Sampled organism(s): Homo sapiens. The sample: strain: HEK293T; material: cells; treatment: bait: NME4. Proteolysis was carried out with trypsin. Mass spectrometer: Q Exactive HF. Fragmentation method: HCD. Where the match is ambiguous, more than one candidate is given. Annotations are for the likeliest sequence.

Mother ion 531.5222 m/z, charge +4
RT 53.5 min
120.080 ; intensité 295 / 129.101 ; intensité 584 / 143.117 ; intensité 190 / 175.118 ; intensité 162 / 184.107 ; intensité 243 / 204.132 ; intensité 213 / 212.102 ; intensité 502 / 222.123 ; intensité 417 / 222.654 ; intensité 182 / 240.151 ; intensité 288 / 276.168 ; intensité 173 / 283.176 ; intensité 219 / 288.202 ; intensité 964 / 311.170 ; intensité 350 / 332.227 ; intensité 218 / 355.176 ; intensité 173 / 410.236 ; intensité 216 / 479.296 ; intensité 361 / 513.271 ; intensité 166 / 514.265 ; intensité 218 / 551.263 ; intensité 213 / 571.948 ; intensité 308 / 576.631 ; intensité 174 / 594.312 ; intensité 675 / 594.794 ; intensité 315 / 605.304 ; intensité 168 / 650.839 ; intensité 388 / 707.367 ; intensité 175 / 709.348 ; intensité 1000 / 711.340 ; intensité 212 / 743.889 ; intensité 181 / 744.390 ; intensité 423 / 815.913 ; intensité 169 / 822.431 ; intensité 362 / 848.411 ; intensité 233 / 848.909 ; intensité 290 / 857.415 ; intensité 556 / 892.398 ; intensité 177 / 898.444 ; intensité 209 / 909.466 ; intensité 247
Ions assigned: y2 +GK (204.132), y3 +K (332.227), y4 +F (479.296), y4++ (240.151), y6 +DD (709.348), y6++ (355.176), y7 +L (822.431), y8 +S (909.466), y15++ (848.411), b11++ (551.263), y1-H2O (129.101), b3-H2O (212.102), b4-H2O (311.170), b5-H2O (410.236), imm(F) (120.080), y15++ isotope (848.909)
Shortlist: {"GTAVVN[Ammonia-loss]GEFKDLSLDDFKGK": "35%"}